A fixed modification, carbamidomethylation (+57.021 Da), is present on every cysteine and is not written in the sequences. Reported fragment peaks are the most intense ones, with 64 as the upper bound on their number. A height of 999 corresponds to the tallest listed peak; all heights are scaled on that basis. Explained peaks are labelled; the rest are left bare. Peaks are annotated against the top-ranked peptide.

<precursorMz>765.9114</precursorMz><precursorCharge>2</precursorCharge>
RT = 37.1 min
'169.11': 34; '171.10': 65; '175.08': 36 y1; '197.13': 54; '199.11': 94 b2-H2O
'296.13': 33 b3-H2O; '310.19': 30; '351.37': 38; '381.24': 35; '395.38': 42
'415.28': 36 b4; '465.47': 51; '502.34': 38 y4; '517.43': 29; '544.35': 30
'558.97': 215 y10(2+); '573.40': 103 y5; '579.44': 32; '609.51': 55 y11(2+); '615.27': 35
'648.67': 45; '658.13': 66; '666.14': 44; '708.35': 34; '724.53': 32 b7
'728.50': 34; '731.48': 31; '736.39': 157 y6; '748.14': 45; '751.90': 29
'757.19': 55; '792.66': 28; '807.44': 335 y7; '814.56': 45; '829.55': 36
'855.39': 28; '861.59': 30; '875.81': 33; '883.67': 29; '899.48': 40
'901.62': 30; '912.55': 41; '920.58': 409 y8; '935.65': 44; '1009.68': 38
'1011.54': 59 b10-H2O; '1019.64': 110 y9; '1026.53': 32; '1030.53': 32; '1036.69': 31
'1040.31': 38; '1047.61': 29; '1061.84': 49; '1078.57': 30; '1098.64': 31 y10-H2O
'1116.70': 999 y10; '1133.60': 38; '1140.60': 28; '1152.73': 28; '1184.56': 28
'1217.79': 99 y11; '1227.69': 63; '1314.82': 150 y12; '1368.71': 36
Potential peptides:
1) DTPTPVIAYAIVDR: 99%
Mods: none
Theoretical neutral mass: 1529.8090 Da
Error: -0.5 ppm
Bond coverage: 10 of 13
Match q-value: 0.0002
Neutral mass: 1529.808 Da
Order taken from the database: D1-T2, I11-D13

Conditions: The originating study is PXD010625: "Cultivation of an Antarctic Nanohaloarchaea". Sample details: run type: fraction series; organism: Candidatus Nanohaloarchaeum antarcticus with Halorubrum lacusprofundi (enrichment co-culture); material: cells (whole cell protein extract); extract: SDS-PAGE gel slice, in-gel trypsin digest; fraction: gel slice 52-95 kDa. enzyme=trypsin. Measurements were performed with Orbitrap Fusion Lumos as the instrument. MS2 resolution: low (0.5 m/z tolerance).